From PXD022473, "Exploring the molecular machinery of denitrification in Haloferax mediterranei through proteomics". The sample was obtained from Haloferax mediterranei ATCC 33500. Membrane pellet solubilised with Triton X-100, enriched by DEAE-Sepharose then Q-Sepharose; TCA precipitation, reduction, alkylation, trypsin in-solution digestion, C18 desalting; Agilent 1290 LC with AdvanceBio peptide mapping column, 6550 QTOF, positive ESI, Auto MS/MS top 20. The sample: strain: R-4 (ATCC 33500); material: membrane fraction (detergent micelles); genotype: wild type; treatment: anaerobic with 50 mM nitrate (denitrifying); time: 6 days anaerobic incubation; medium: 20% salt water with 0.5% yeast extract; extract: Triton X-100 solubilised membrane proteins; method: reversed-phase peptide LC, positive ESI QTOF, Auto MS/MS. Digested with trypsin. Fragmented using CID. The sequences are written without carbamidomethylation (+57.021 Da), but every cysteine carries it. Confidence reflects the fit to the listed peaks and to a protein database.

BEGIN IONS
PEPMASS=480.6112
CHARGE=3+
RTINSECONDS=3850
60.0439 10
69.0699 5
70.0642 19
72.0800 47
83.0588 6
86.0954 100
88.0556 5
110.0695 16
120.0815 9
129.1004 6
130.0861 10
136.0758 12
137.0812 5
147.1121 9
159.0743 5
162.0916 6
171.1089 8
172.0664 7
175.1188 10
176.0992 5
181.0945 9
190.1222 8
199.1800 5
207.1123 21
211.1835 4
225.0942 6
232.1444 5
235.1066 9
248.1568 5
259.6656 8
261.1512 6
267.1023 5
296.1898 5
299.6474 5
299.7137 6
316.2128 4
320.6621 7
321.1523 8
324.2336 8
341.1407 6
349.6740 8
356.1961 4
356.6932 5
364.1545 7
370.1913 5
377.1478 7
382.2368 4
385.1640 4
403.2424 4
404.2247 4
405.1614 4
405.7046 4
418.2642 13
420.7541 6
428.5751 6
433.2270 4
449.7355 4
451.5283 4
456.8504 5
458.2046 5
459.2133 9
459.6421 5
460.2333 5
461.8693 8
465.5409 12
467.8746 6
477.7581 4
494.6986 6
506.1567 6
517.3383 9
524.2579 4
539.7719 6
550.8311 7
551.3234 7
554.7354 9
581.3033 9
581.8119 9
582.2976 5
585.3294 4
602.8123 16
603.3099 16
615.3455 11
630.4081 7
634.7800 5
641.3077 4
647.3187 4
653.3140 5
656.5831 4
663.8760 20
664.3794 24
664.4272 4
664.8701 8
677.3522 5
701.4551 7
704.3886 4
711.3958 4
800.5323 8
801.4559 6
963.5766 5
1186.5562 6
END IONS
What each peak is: [(147.1121, "y1"), (418.2642, "y4"), (517.3383, "y5"), (630.4081, "y6"), (701.4551, "y7"), (800.5323, "y8"), (963.5766, "y9"), (550.8311, "y10 2+"), (615.3455, "y11 2+"), (663.8760, "y12 2+"), (320.6621, "b5 2+"), (370.1913, "b6 2+"), (405.7046, "b7 2+"), (129.1004, "y1-H2O"), (130.0861, "y1-NH3"), (581.8119, "b11-H2O 2+"), (70.0642, "imm(P)"), (72.0800, "imm(V)"), (86.0954, "imm(L/I)"), (110.0695, "imm(H)"), (136.0758, "imm(Y)"), (664.3794, "y12 2+ isotope")]
First choice: IPEHYVALVGTLK (prob. 99%)
Formula: C68H110N16O18 | Mass error: -4.6 ppm | Intensity explained: 42% | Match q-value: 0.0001 | Neutral mass: 1438.812 Da